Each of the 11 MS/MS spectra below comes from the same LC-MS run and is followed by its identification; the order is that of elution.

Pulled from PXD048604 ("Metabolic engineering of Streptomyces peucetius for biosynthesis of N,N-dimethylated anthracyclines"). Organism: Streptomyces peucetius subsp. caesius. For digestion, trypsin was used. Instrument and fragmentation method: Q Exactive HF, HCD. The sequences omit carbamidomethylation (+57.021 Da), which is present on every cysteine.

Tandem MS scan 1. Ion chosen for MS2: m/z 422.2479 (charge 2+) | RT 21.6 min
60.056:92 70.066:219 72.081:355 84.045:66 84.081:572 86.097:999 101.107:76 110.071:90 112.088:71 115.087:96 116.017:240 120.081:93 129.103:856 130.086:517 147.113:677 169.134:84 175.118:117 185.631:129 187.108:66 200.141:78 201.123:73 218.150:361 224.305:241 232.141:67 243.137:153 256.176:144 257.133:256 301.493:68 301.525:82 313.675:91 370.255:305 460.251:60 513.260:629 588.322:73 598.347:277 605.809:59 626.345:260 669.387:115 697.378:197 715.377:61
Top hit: RVPCLAK - 90%
Ion assignments:
* 70.066 = immonium P
* 72.081 = immonium V
* 84.081 = immonium K-17
* 86.097 = immonium L/I
* 101.107 = immonium K
* 112.088 = immonium R-17
* 129.103 = y1-18
* 130.086 = y1-17
* 147.113 = y1
* 200.141 = y2-18
* 201.123 = y2-17
* 218.150 = y2
* 256.176 = b2
* 257.133 = b4^2
* 313.675 = b5^2
* 513.260 = b4
* 588.322 = y5
* 598.347 = a5
* 626.345 = b5
* 669.387 = a6
* 697.378 = b6

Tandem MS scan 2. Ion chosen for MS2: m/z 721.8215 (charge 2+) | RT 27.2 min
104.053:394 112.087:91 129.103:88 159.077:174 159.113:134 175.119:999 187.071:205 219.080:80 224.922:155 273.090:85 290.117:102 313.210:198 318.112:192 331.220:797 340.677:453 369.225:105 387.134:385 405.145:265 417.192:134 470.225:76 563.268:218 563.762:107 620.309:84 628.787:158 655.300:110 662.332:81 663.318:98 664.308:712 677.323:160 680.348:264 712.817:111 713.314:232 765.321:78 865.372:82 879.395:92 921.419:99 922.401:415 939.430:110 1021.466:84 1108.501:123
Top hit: DAMSVGSDYADRR - 99%
Ion assignments:
* 104.053 = immonium M
* 112.087 = immonium R-17
* 159.077 = a2
* 175.119 = y1
* 187.071 = b2
* 219.080 = int(MS)
* 290.117 = a3
* 313.210 = y2-18
* 318.112 = b3
* 331.220 = y2
* 387.134 = b4-18
* 405.145 = b4
* 563.268 = y10^2
* 628.787 = y11^2
* 655.300 = y12-18^2
* 662.332 = y5-18
* 663.318 = y5-17
* 664.308 = y12^2
* 680.348 = y5
* 712.817 = parent-18^2
* 713.314 = parent-17^2
* 865.372 = y7-17
* 921.419 = y8-18
* 922.401 = y8-17
* 939.430 = y8
* 1021.466 = y9-17
* 1108.501 = y10-17

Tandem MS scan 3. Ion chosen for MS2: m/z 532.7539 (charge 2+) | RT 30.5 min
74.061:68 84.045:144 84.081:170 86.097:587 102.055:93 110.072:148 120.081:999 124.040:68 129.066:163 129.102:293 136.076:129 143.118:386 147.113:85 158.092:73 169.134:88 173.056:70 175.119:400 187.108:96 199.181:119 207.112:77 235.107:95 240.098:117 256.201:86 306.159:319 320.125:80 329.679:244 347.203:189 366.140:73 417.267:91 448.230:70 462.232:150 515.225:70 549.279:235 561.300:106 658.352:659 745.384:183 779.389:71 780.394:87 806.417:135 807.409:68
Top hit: GDFSPVDATR - 99%
Ion assignments:
* 74.061 = immonium T
* 120.081 = immonium F
* 158.092 = y1-17
* 173.056 = b2
* 175.119 = y1
* 207.112 = int(FS-28)
* 235.107 = int(FS)
* 320.125 = b3
* 329.679 = y6^2
* 347.203 = y3
* 462.232 = y4
* 561.300 = y5
* 658.352 = y6
* 745.384 = y7

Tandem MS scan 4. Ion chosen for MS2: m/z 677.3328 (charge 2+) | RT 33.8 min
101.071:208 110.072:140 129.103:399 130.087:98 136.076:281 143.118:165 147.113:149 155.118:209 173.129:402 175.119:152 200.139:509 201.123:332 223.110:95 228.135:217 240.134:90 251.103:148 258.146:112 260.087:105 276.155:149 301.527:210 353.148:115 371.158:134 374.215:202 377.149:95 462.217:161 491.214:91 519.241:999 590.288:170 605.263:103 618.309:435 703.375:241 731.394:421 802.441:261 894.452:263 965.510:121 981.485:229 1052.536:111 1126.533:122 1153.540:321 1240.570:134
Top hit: LSGDSYLVGGEEK - 99%
Ion assignments:
* 129.103 = y1-18
* 130.087 = y1-17
* 136.076 = immonium Y
* 147.113 = y1
* 173.129 = a2
* 201.123 = b2
* 223.110 = int(SY-28)
* 240.134 = b3-18
* 251.103 = int(SY)
* 258.146 = b3
* 260.087 = int(SGD)
* 276.155 = y2
* 462.217 = y4
* 519.241 = y5
* 618.309 = y6
* 731.394 = y7
* 894.452 = y8
* 981.485 = y9
* 1153.540 = y11
* 1240.570 = y12

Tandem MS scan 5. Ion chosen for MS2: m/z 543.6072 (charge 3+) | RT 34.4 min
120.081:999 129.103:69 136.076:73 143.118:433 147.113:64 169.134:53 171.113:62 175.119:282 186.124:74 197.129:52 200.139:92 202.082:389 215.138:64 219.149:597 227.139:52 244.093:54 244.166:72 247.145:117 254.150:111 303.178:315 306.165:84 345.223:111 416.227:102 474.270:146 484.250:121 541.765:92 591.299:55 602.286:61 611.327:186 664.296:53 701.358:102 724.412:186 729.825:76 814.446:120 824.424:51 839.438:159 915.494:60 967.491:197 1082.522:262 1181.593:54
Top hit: FVSNVDGADLHEAVR - 99%
Ion assignments:
* 120.081 = immonium F
* 143.118 = int(AV-28)
* 171.113 = int(AV)
* 175.119 = y1
* 202.082 = int(SN)
* 219.149 = a2
* 244.093 = int(DGA)
* 247.145 = b2
* 306.165 = y5^2
* 345.223 = y3
* 474.270 = y4
* 484.250 = y9^2
* 541.765 = y10^2
* 591.299 = y11^2
* 611.327 = y5
* 724.412 = y6
* 839.438 = y7
* 967.491 = y9
* 1082.522 = y10
* 1181.593 = y11

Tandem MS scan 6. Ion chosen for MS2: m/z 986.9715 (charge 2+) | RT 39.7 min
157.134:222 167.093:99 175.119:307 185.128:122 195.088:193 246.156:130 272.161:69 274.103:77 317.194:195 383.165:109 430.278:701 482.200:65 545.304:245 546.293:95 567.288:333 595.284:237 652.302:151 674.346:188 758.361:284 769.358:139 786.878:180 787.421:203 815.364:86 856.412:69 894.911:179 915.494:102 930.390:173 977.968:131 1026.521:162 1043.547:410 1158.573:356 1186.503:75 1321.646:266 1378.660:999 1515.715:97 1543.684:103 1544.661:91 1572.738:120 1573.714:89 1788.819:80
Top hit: AISEGHGYDQQLEDLAAR - 99%
Ion assignments:
* 157.134 = a2
* 167.093 = int(GH-28)
* 175.119 = y1
* 185.128 = b2
* 195.088 = int(GH)
* 246.156 = y2
* 272.161 = b3
* 274.103 = int(SEG)
* 317.194 = y3
* 430.278 = y4
* 545.304 = y5
* 567.288 = a6
* 595.284 = b6
* 652.302 = b7
* 674.346 = y6
* 758.361 = y13^2
* 786.878 = y14^2
* 787.421 = y7
* 815.364 = b8
* 894.911 = y16^2
* 915.494 = y8
* 930.390 = b9
* 977.968 = parent-18^2
* 1026.521 = y9-17
* 1043.547 = y9
* 1158.573 = y10
* 1186.503 = b11
* 1321.646 = y11
* 1378.660 = y12
* 1515.715 = y13
* 1543.684 = b14
* 1572.738 = y14
* 1788.819 = y16

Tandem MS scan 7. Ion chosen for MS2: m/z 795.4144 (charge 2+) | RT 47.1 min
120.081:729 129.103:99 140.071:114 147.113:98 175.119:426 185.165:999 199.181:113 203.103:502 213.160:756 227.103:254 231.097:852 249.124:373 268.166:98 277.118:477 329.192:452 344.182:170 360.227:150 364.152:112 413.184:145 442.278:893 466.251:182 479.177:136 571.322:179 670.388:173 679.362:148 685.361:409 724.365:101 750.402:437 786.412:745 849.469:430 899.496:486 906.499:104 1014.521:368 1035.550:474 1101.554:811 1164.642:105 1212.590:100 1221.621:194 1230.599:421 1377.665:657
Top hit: LVFESDLTNEPAVR - 99%
Ion assignments:
* 120.081 = immonium F
* 175.119 = y1
* 185.165 = a2
* 213.160 = b2
* 227.103 = int(EP)
* 249.124 = int(FE-28)
* 268.166 = int(PAV)
* 277.118 = int(FE)
* 360.227 = b3
* 364.152 = int(FES)
* 442.278 = y4
* 479.177 = int(FESD)
* 571.322 = y5
* 685.361 = y6
* 786.412 = y7
* 899.496 = y8
* 1014.521 = y9
* 1101.554 = y10
* 1212.590 = y11-18
* 1230.599 = y11
* 1377.665 = y12
Likely co-fragmented peptide: GSPEWWVANVHPGR (2+), giving y3 329.192, y4 466.251, y6 679.362, y7 750.402, y8 849.469, y9 1035.550, y10 1221.621

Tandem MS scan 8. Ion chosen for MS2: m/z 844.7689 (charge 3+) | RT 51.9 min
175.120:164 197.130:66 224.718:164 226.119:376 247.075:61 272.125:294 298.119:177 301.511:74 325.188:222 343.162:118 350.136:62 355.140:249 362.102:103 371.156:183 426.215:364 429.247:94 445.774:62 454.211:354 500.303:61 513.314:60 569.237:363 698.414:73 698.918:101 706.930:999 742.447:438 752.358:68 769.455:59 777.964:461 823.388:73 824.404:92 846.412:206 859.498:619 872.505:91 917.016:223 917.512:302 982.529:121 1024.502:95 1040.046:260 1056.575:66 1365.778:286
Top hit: (pyro)-QWGVDMDYAAPGGLAKPVRPAPPR - 90%
Ion assignments:
* 175.120 = y1
* 197.130 = int(PV)
* 226.119 = int(APG)
* 247.075 = int(DM)
* 272.125 = int(GVD)
* 298.119 = b2
* 325.188 = int(PGGL)
* 350.136 = int(DYA)
* 355.140 = b3
* 362.102 = int(DMD)
* 426.215 = a4
* 454.211 = b4
* 569.237 = b5
* 698.414 = y14-17^2
* 698.918 = y14-17^2+i
* 706.930 = y14^2
* 742.447 = y15^2
* 769.455 = y16-17^2
* 777.964 = y16^2
* 859.498 = y17^2
* 872.505 = y8-17
* 917.016 = y18^2
* 917.512 = y18^2+i
* 982.529 = y19^2
* 1040.046 = y20^2

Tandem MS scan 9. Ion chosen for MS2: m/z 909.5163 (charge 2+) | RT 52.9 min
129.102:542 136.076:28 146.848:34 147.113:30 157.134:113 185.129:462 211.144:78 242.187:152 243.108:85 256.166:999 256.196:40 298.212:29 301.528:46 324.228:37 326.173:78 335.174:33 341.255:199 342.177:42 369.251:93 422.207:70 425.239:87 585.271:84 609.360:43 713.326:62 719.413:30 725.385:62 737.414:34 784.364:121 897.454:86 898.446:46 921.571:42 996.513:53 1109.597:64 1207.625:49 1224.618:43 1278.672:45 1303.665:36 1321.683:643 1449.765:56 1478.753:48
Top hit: IAALKPDLVIAQYSGMK - 99%
Ion assignments:
* 129.102 = y1-18
* 136.076 = immonium Y
* 147.113 = y1
* 157.134 = a2
* 185.129 = b2
* 242.187 = int(LK)
* 256.166 = b3
* 326.173 = int(PDL)
* 335.174 = y3
* 341.255 = a4
* 369.251 = b4
* 422.207 = y4
* 425.239 = int(PDLV)
* 585.271 = y5
* 609.360 = int(PDLVIA)
* 713.326 = y6
* 725.385 = y13^2
* 784.364 = y7
* 897.454 = y8
* 921.571 = b9
* 996.513 = y9
* 1109.597 = y10
* 1224.618 = y11
* 1303.665 = y12-18
* 1321.683 = y12
* 1449.765 = y13

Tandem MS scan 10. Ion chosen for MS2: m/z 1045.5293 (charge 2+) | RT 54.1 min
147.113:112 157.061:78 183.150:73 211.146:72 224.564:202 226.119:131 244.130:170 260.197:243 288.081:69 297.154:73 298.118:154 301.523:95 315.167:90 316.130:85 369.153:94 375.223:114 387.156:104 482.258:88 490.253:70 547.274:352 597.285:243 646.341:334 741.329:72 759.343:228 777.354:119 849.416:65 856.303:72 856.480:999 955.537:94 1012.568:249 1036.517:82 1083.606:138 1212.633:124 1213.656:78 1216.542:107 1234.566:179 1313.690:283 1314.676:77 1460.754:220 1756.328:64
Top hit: EWADKFTEAGVPIVGDDIK - 99%
Ion assignments:
* 147.113 = y1
* 183.150 = int(PI-28)
* 211.146 = int(PI)
* 244.130 = int(DK)
* 260.197 = y2
* 288.081 = int(GDD)
* 298.118 = b2-18
* 315.167 = int(ADK)
* 316.130 = b2
* 369.153 = b3-18
* 375.223 = y3
* 482.258 = int(PIVGD)
* 490.253 = y4
* 547.274 = y5
* 597.285 = int(PIVGDD)
* 646.341 = y6
* 759.343 = b6-18
* 777.354 = b6
* 849.416 = b16-18^2
* 856.480 = y8
* 955.537 = y9
* 1012.568 = y10
* 1036.517 = parent-18^2
* 1083.606 = y11
* 1212.633 = y12
* 1216.542 = b11-18
* 1234.566 = b11
* 1313.690 = y13
* 1460.754 = y14

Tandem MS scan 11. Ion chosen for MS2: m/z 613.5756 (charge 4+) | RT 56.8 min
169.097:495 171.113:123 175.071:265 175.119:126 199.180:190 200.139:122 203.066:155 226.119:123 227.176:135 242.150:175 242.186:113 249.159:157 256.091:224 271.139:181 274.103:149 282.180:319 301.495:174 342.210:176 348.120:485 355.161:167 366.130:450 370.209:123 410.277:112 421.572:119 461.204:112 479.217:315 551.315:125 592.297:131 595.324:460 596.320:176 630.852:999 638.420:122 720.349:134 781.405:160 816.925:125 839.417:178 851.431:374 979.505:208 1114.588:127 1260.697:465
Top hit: DSYLLQVADSVPALKGNEEFKK - 99%
Ion assignments:
* 169.097 = int(PA)
* 171.113 = int(VA)
* 175.071 = a2
* 199.180 = int(LL-28)
* 203.066 = b2
* 227.176 = int(LL)
* 242.150 = int(LQ)
* 242.186 = int(LK)
* 256.091 = int(ADS-18)
* 274.103 = int(ADS)
* 282.180 = int(PAL)
* 348.120 = b3-18
* 366.130 = b3
* 410.277 = int(PALK)
* 461.204 = b4-18
* 479.217 = b4
* 551.315 = y4
* 592.297 = b5
* 630.852 = y11^2
* 720.349 = b6
* 781.405 = y14^2
* 816.925 = y15^2
* 851.431 = y7
* 979.505 = y8
* 1260.697 = y11